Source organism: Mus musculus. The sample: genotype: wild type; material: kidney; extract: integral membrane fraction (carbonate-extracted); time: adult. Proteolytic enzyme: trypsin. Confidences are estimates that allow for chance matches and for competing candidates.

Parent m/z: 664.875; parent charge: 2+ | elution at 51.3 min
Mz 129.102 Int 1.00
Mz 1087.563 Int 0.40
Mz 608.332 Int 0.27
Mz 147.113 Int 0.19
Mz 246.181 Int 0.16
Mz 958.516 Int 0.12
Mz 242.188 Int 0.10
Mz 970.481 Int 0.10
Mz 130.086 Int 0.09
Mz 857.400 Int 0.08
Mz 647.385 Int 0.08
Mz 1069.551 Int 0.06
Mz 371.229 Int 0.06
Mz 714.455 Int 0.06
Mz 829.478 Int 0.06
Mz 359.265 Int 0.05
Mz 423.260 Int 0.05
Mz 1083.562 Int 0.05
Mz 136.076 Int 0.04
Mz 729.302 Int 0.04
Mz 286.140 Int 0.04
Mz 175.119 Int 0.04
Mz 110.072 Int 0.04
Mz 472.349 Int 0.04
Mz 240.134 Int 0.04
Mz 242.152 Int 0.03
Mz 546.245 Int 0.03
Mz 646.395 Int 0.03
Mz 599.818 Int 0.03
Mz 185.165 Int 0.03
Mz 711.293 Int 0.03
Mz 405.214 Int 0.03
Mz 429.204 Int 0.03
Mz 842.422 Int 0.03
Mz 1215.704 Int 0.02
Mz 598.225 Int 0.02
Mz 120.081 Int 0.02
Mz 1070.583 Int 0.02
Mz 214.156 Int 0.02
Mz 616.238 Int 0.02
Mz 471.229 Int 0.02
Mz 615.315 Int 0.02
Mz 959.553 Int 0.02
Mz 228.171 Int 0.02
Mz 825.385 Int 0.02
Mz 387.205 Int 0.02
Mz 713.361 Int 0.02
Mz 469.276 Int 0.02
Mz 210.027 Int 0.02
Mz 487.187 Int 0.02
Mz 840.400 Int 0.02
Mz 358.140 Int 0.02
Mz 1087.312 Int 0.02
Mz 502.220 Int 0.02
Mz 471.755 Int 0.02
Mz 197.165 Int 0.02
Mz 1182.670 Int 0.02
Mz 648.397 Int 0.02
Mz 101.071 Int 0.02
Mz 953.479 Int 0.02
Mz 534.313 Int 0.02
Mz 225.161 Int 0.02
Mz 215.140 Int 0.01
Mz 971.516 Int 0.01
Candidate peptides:
1) IKEEDNQLIVK (0.99)
Cleavages seen: 9 of 10; Protein: CD82 antigen (Cd82, P40237); Residues: 179-189; Order taken from the database: N6-Q7
Assignments: y1 = 147.11 | y2 = 246.18 | y3 = 359.27 | y4 = 472.35 | y6 = 714.46 | y7 = 829.48 | y8 = 958.52 | y9 = 1087.56 | y10^2 = 608.33 | b2 = 242.19 | b3 = 371.23 | b7 = 857.40 | b7^2 = 429.20 | b8 = 970.48 | b9 = 1083.56 | y1-H2O = 129.10 | y1-NH3 = 130.09 | y2-H2O = 228.17 | y9-H2O = 1069.55 | y10-NH3^2 = 599.82 | b2-NH3 = 225.16 | int. QL-CO = 214.16 | int. QL = 242.15 | int. NQLI = 469.28 | immonium Q = 101.07